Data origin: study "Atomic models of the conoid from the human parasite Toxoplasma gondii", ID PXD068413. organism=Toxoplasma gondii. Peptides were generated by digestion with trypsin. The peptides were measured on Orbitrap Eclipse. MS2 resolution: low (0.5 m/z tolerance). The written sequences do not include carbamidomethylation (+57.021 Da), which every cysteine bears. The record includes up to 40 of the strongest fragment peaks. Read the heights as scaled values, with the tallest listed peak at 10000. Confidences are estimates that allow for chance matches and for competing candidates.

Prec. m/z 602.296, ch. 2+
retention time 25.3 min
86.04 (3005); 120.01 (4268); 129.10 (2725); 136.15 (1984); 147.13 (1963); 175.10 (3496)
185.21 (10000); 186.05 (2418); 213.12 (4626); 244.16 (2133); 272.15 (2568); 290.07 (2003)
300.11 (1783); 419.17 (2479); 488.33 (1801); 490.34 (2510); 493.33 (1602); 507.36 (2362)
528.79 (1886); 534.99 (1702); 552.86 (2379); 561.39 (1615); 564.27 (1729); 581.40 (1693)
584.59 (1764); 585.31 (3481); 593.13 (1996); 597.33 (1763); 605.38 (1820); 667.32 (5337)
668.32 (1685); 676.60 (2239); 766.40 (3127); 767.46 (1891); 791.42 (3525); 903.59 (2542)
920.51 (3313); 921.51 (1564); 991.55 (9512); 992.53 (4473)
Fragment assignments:
mz,ion
86.04,Imm-L/I
175.10,y1
185.21,a2
213.12,b2
490.34,y4
552.86,y10^2
581.40,b6-18
605.38,y5
676.60,y6
791.42,y7
920.51,y8
921.51,y8 M+1
991.55,y9
992.53,y9 M+1
Candidates:
- VLAEDADSVER	very strong, 99%
Matched intensity: 47% | Bond coverage: 8 of 10 | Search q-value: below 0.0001 | Protein match: Phosphoglycerate mutase family protein (TGME49_316200, A0A125YTG3) | Protein positions: 171-181 | Organism: Toxoplasma gondii | Precursor neutral mass: 1202.577 Da